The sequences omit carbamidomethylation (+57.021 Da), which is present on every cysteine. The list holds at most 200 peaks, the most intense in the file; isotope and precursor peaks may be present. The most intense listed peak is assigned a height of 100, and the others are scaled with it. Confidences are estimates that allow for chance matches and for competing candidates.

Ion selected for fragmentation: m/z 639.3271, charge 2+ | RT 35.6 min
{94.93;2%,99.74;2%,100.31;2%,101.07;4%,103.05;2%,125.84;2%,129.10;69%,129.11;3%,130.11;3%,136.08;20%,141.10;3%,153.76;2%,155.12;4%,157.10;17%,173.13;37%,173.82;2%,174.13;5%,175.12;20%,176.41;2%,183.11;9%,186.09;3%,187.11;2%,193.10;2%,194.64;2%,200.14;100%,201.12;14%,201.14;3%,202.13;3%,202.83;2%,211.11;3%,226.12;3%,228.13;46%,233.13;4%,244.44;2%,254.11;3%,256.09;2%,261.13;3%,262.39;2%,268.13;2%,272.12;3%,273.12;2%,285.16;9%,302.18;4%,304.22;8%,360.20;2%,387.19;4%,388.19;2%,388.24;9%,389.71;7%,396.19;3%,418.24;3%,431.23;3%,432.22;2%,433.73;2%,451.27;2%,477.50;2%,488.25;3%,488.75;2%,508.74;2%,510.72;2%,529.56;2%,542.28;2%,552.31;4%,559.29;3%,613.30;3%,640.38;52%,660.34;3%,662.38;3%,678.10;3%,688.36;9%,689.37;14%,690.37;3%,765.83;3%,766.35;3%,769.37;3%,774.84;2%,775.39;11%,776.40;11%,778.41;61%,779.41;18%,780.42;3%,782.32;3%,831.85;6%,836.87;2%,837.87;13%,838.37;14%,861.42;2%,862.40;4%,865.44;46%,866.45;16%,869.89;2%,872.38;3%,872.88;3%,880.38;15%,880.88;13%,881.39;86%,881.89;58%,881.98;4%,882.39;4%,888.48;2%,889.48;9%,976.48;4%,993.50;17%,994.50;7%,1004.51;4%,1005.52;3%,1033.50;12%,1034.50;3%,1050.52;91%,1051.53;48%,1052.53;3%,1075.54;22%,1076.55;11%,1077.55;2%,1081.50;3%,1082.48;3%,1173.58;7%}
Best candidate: NLGQSPETYLR
Estimated confidence: near certain
Formula: C55H88N16O19; Calculated mass: 1276.6412 Da; Precursor mass error: -1.2 ppm; Bond coverage: 7 of 10; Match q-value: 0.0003; Taxon: Synechocystis sp.; Measured neutral mass: 1276.640 Da
Explained peaks: 101.07 -> Imm-Q, 136.08 -> Imm-Y, 175.12 -> y1, 186.09 -> internal-GQ, 200.14 -> a2, 201.14 -> a2 isotope, 211.11 -> b2-NH3, 228.13 -> b2, 268.13 -> b3-NH3, 273.12 -> internal-GQS, 285.16 -> b3, 389.71 -> y6++, 396.19 -> b4-NH3, 451.27 -> y3, 488.25 -> y8-H2O++, 488.75 -> y8-H2O++ isotope, 552.31 -> y4, 778.41 -> y6, 779.41 -> y6 isotope, 780.42 -> y6 2nd isotope, 865.44 -> y7, 866.45 -> y7 isotope, 976.48 -> y8-NH3, 993.50 -> y8, 994.50 -> y8 isotope, 1033.50 -> y9-NH3, 1034.50 -> y9-NH3 isotope, 1050.52 -> y9, 1051.53 -> y9 isotope, 1052.53 -> y9 2nd isotope
Probably co-isolated: TVADLSPSEISR [z=2] - 201.12 -> b2, 387.19 -> b4, 688.36 -> y6, 775.39 -> y7, 888.48 -> y8

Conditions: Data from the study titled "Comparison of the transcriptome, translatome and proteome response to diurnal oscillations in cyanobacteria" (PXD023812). Sample source (organism): Synechocystis sp. PCC 6803 substr. GT-I. Bead-beating lysis in 8 M urea/TEAB, DTT/CAA reduction-alkylation, Lys-C then trypsin digestion, C18 Sep-Pak cleanup; nanoLC on 50 cm C18 column, 90 min gradient, Q Exactive HF data-dependent Top 8 acquisition. Recorded for this sample: strain: PCC 6803 substrain GT-I; material: cells; medium: BG-11; setting: turbidostat photobioreactor, artificial day-night light regime, 7% CO2. Proteins were digested with trypsin. Note that the data were acquired on Q Exactive HF with HCD fragmentation.